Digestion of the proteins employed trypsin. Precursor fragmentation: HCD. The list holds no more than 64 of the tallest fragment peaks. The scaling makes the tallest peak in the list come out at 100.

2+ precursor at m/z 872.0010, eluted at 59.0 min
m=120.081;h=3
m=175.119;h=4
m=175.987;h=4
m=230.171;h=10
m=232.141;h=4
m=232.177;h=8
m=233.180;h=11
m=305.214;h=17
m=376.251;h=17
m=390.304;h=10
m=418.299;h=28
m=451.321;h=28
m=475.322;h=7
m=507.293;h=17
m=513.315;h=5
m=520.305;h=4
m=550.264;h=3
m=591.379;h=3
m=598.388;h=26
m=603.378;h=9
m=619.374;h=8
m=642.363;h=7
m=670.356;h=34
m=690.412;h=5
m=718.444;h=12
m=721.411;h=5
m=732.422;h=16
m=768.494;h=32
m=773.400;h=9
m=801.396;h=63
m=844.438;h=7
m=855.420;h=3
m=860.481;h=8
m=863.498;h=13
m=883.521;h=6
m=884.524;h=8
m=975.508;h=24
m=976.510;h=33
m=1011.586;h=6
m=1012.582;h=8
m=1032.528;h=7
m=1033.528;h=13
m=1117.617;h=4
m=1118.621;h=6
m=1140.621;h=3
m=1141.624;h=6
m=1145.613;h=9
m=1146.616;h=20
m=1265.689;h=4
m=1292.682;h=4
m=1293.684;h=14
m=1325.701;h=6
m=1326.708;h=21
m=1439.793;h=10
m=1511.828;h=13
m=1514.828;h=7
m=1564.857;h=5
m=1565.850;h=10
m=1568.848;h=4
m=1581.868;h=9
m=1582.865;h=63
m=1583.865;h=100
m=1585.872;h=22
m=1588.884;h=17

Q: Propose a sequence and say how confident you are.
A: [TMTpro]-LGQEQDGIFK[TMTpro] 99%

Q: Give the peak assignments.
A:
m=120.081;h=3 [immonium F]
m=175.119;h=4 [n/a]
m=175.987;h=4 [n/a]
m=230.171;h=10 [n/a]
m=232.141;h=4 [n/a]
m=232.177;h=8 [n/a]
m=233.180;h=11 [n/a]
m=305.214;h=17 [intact tag]
m=376.251;h=17 [n/a]
m=390.304;h=10 [a1]
m=418.299;h=28 [b1]
m=451.321;h=28 [y1]
m=475.322;h=7 [b2]
m=507.293;h=17 [n/a]
m=513.315;h=5 [n/a]
m=520.305;h=4 [n/a]
m=550.264;h=3 [n/a]
m=591.379;h=3 [n/a]
m=598.388;h=26 [y2]
m=603.378;h=9 [b3]
m=619.374;h=8 [n/a]
m=642.363;h=7 [n/a]
m=670.356;h=34 [n/a]
m=690.412;h=5 [n/a]
m=718.444;h=12 [n/a]
m=721.411;h=5 [n/a]
m=732.422;h=16 [b4]
m=768.494;h=32 [y4]
m=773.400;h=9 [n/a]
m=801.396;h=63 [n/a]
m=844.438;h=7 [n/a]
m=855.420;h=3 [n/a]
m=860.481;h=8 [b5]
m=863.498;h=13 [n/a]
m=883.521;h=6 [y5]
m=884.524;h=8 [n/a]
m=975.508;h=24 [b6]
m=976.510;h=33 [n/a]
m=1011.586;h=6 [y6]
m=1012.582;h=8 [y6 13C]
m=1032.528;h=7 [b7]
m=1033.528;h=13 [n/a]
m=1117.617;h=4 [a8]
m=1118.621;h=6 [n/a]
m=1140.621;h=3 [y7]
m=1141.624;h=6 [n/a]
m=1145.613;h=9 [b8]
m=1146.616;h=20 [n/a]
m=1265.689;h=4 [n/a]
m=1292.682;h=4 [b9]
m=1293.684;h=14 [n/a]
m=1325.701;h=6 [y9]
m=1326.708;h=21 [n/a]
m=1439.793;h=10 [n/a]
m=1511.828;h=13 [n/a]
m=1514.828;h=7 [n/a]
m=1564.857;h=5 [n/a]
m=1565.850;h=10 [n/a]
m=1568.848;h=4 [n/a]
m=1581.868;h=9 [n/a]
m=1582.865;h=63 [n/a]
m=1583.865;h=100 [n/a]
m=1585.872;h=22 [n/a]
m=1588.884;h=17 [n/a]

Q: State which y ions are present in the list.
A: y1, y2, y4, y5, y6, y7 and y9.